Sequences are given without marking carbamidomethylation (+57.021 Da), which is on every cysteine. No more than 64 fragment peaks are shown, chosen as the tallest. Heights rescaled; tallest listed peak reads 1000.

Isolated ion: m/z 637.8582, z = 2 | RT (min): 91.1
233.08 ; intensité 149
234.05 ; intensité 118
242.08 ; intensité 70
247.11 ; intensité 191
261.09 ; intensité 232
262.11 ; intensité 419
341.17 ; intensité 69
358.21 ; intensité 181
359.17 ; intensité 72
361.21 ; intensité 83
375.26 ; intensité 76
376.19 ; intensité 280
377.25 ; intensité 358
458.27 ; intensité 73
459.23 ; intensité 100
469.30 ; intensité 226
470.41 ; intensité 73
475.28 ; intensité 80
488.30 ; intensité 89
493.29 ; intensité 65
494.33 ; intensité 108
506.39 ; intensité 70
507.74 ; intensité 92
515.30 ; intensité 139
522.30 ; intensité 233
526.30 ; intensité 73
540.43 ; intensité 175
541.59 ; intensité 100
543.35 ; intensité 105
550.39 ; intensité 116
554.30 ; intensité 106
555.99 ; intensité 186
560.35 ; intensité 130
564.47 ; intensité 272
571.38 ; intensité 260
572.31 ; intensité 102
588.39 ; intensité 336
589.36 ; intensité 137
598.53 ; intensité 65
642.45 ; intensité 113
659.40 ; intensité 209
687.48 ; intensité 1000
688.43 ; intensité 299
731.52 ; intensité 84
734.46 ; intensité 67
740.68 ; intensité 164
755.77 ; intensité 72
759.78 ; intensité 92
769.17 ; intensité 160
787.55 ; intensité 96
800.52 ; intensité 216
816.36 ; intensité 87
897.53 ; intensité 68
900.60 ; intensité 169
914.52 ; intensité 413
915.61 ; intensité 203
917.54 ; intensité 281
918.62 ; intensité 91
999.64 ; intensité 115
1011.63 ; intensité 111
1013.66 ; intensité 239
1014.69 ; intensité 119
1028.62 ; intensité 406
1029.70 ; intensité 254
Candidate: FNVNIAKLQVE
Match confidence: near certain
PTMs: none; Chemical formula: C58H95N15O17; Monoisotopic mass: 1273.7030 Da; Precursor mass error: -0.9 ppm; Bond coverage: 8 of 10; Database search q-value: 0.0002; Organism: Schizosaccharomyces pombe
Annotation:
233.08 ; intensité 149 <unassigned>
234.05 ; intensité 118 <unassigned>
242.08 ; intensité 70 <unassigned>
247.11 ; intensité 191 <y2>
261.09 ; intensité 232 <unassigned>
262.11 ; intensité 419 <b2>
341.17 ; intensité 69 <unassigned>
358.21 ; intensité 181 <y3-NH3>
359.17 ; intensité 72 <unassigned>
361.21 ; intensité 83 <b3>
375.26 ; intensité 76 <y3>
376.19 ; intensité 280 <unassigned>
377.25 ; intensité 358 <unassigned>
458.27 ; intensité 73 <b4-NH3>
459.23 ; intensité 100 <unassigned>
469.30 ; intensité 226 <unassigned>
470.41 ; intensité 73 <unassigned>
475.28 ; intensité 80 <b4>
488.30 ; intensité 89 <y4>
493.29 ; intensité 65 <unassigned>
494.33 ; intensité 108 <unassigned>
506.39 ; intensité 70 <unassigned>
507.74 ; intensité 92 <unassigned>
515.30 ; intensité 139 <unassigned>
522.30 ; intensité 233 <unassigned>
526.30 ; intensité 73 <unassigned>
540.43 ; intensité 175 <unassigned>
541.59 ; intensité 100 <unassigned>
543.35 ; intensité 105 <unassigned>
550.39 ; intensité 116 <unassigned>
554.30 ; intensité 106 <unassigned>
555.99 ; intensité 186 <unassigned>
560.35 ; intensité 130 <a5>
564.47 ; intensité 272 <y10²⁺ or b10²⁺>
571.38 ; intensité 260 <b5-NH3>
572.31 ; intensité 102 <b5-NH3 isotope>
588.39 ; intensité 336 <b5>
589.36 ; intensité 137 <b5 isotope>
598.53 ; intensité 65 <y5-H2O>
642.45 ; intensité 113 <b6-NH3>
659.40 ; intensité 209 <b6>
687.48 ; intensité 1000 <y6>
688.43 ; intensité 299 <y6 isotope>
731.52 ; intensité 84 <unassigned>
734.46 ; intensité 67 <unassigned>
740.68 ; intensité 164 <unassigned>
755.77 ; intensité 72 <unassigned>
759.78 ; intensité 92 <unassigned>
769.17 ; intensité 160 <unassigned>
787.55 ; intensité 96 <b7>
800.52 ; intensité 216 <y7>
816.36 ; intensité 87 <unassigned>
897.53 ; intensité 68 <y8-NH3>
900.60 ; intensité 169 <b8>
914.52 ; intensité 413 <y8>
915.61 ; intensité 203 <y8 isotope>
917.54 ; intensité 281 <unassigned>
918.62 ; intensité 91 <unassigned>
999.64 ; intensité 115 <unassigned>
1011.63 ; intensité 111 <b9-NH3>
1013.66 ; intensité 239 <y9>
1014.69 ; intensité 119 <y9 isotope>
1028.62 ; intensité 406 <b9>
1029.70 ; intensité 254 <b9 isotope>

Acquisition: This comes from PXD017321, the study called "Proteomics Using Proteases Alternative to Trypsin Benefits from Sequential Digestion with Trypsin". The sample was taken from Schizosaccharomyces pombe OY26. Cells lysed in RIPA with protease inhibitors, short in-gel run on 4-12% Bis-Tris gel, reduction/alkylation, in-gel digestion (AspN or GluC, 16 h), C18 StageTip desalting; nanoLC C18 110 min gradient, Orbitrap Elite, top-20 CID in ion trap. Experimental condition: strain: oy26; material: whole cell lysate; extract: in-gel digest with GluC. The sample was digested using Glu-C. Setup: LTQ Orbitrap Elite, CID. The fragment scans are low resolution (about ±0.5 m/z).